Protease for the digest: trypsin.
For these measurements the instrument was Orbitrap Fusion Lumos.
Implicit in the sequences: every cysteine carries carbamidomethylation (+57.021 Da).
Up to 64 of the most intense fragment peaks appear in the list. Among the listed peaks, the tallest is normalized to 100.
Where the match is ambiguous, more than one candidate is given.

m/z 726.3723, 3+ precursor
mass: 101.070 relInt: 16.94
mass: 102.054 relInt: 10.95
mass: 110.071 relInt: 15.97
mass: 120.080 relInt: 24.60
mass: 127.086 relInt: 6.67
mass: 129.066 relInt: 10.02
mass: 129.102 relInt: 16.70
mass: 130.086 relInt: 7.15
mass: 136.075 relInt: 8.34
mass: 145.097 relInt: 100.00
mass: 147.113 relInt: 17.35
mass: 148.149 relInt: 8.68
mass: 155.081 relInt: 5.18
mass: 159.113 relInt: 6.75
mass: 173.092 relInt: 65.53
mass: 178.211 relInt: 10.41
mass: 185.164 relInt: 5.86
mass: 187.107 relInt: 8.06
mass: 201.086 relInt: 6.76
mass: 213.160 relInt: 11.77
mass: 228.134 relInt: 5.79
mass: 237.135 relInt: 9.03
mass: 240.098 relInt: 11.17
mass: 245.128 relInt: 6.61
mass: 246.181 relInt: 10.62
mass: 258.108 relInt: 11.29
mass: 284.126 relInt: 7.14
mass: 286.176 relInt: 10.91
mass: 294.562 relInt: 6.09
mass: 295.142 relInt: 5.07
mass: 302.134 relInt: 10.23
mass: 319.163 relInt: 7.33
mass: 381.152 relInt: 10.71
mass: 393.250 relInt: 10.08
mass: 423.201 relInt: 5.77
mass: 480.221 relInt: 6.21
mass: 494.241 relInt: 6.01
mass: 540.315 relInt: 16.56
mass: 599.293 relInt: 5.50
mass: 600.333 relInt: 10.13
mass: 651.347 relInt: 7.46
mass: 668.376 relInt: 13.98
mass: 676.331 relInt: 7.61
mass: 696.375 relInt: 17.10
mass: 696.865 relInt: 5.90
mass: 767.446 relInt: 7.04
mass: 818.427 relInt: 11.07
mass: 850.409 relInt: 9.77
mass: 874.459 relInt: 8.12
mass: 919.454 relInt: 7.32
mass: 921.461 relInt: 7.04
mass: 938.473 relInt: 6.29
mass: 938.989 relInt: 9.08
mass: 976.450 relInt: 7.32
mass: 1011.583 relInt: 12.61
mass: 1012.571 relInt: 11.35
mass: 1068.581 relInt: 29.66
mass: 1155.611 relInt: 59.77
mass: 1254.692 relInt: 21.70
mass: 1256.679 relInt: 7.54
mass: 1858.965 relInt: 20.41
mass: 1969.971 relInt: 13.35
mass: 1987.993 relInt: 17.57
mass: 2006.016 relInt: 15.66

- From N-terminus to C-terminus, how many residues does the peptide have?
  Peptide length = 19 residues.

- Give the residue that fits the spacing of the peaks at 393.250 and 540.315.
  gap=147.065; residue=phenylalanine (F); residue mass=147.068

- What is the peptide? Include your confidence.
  #1 TAEQINEHVSGPFVQFFVK: 99%

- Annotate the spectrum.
  101.070 → Imm-Q
102.054 → Imm-E
110.071 → Imm-H
120.080 → Imm-F
129.102 → y(1)-H2O
130.086 → y(1)-NH3
145.097 → a(2)
147.113 → y(1)
155.081 → b(2)-H2O
159.113 → int. VS-CO
173.092 → b(2)
187.107 → int. VS
201.086 → int. AE
228.134 → int. IN
237.135 → int. HV
240.098 → int. EQ-H2O
245.128 → int. PF
246.181 → y(2)
258.108 → int. EQ
284.126 → b(3)-H2O
295.142 → int. FF
302.134 → b(3)
381.152 → int. NEH
393.250 → y(3)
423.201 → int. QFF
480.221 → int. NEHV
540.315 → y(4)
651.347 → y(5)-NH3
668.376 → y(5)
696.375 → y(12) 2+
767.446 → y(6)
874.459 → y(15) 2+
1068.581 → y(9)
1155.611 → y(10)
1254.692 → y(11)
1858.965 → y(16)-NH3
1987.993 → y(17)-NH3

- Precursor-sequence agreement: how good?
  The error is -0.1 ppm, given a calculated m/z of 726.3724.

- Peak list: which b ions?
  b2 and b3.

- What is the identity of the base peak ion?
  m/z 145.097 is assigned as a(2), that is, the first 2 residues (TA), charge 1+, minus CO.

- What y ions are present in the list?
  y1, y2, y3, y4, y5, y6, y9, y10, y11, y12 and y15.